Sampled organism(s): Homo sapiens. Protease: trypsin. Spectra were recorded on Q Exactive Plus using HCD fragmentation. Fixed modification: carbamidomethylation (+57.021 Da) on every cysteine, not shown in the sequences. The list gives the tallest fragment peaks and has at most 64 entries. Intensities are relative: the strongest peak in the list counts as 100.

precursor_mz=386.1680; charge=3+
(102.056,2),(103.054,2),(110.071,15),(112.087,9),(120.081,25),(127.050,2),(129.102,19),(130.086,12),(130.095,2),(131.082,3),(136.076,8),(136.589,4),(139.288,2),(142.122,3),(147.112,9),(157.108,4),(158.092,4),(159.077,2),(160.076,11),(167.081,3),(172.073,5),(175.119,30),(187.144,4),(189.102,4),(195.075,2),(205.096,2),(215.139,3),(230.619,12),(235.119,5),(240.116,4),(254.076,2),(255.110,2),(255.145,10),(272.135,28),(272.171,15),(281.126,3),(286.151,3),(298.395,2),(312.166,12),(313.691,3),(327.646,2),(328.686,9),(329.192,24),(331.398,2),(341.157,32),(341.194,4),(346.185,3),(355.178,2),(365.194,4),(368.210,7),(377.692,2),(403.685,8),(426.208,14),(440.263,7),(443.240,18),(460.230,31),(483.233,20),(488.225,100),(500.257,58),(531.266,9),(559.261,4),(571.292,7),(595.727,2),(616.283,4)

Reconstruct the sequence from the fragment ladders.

The precursor has m/z 386.1680 and charge 3+, which gives a neutral mass of 1155.482 Da.

y series (read from the C-terminus; start 19.018, water plus a proton):
y1 175.119: +156.101 = R
y2 272.171: +97.052 = P
y3 329.192: +57.021 = G
y4 443.240: +114.048 = N
y5 500.257: +57.017 = G
y6 571.292: +71.035 = A
The whole peptide (MH+) lies 585.20 above the last y ion, matching a gap (residues unknown)

These singly charged ions give only part of the sequence: {585.20}AGNGPR.

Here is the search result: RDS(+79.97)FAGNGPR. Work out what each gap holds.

RDS(+79.97)F accounts for the 585.20 gap (calc. 585.195).
Its calculated mass is 1155.482 Da, and the precursor gives 1155.482.

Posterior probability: 0.99
What each peak is: {"175.119": "y1", "272.171": "y2", "136.589": "y2 2+", "329.192": "y3", "443.240": "y4", "500.257": "y5", "571.292": "y6", "286.151": "y6 2+", "272.135": "b2", "157.108": "y1-H2O", "158.092": "y1-NH3", "255.145": "y2-NH3", "312.166": "y3-NH3", "426.208": "y4-NH3", "483.233": "y5-NH3", "255.110": "b2-NH3", "341.157": "b3-H3PO4", "488.225": "b4-H3PO4", "559.261": "b5-H3PO4", "616.283": "b6-H3PO4", "172.073": "internal GN", "112.087": "R-NH3 immonium", "120.081": "F immonium"}